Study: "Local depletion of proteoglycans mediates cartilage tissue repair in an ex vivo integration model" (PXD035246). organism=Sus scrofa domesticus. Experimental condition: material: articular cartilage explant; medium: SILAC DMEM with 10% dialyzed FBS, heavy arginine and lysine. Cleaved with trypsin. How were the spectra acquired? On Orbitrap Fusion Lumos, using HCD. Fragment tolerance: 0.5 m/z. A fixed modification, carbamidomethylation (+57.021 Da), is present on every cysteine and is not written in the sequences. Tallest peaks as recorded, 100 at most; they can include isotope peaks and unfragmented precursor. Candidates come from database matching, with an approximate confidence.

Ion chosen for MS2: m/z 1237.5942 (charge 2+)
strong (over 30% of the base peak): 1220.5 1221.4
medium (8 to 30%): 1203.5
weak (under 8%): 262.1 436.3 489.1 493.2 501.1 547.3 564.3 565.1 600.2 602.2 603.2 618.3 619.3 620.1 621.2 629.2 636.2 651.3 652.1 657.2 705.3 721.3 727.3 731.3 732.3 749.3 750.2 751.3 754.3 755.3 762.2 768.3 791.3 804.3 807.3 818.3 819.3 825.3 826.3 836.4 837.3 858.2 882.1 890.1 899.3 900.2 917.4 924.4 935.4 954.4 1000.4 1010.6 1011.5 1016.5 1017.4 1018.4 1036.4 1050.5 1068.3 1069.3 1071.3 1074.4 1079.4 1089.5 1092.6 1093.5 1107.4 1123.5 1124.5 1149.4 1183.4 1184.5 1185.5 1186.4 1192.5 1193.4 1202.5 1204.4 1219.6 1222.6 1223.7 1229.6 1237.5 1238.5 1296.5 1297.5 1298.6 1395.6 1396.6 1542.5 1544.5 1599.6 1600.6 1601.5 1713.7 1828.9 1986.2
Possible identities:
- TCLNSADIGFVIDGSSSVGTGNFR (probable, 90%)
Modified residues: only the fixed ones
Chemical formula: C104H164N30O38S
Bonds covered: 1 of 23
Neutral mass: 2473.174 Da
Order not shown by the fragments: T1-I8, G9-R24
Fragment annotation:
* 1599.6 = y16+